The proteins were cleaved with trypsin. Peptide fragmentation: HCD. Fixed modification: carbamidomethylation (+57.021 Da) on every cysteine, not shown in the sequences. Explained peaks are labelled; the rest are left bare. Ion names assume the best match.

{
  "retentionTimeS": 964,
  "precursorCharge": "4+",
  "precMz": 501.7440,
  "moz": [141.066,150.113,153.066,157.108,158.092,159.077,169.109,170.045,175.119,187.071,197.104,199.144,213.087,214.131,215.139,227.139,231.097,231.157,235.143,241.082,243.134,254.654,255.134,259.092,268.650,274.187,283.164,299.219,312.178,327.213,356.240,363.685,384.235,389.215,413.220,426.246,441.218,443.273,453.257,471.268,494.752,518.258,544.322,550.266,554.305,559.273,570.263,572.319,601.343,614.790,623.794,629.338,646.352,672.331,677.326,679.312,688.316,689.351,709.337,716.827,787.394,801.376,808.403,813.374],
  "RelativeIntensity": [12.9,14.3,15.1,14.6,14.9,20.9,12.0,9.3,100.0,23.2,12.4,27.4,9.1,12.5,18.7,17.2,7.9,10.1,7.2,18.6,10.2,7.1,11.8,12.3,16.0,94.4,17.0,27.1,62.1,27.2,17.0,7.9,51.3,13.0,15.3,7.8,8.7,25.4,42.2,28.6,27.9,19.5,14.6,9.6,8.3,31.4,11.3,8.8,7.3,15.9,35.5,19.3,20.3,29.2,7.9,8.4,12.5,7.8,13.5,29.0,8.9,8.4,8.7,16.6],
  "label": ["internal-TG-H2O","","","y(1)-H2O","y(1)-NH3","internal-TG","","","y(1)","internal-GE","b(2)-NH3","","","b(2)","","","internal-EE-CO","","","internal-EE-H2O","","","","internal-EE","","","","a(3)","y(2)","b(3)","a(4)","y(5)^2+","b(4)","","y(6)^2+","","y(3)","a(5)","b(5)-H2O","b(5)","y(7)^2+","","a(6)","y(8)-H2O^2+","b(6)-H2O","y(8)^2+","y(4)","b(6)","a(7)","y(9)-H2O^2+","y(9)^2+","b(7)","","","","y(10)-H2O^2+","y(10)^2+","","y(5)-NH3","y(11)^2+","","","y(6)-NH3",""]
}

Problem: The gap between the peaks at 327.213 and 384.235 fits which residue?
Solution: The match is glycine (G): gap 57.022, residue mass 57.021.

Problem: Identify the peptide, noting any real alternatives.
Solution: RGIGSTGEEEYVREEHR (confidence 99%)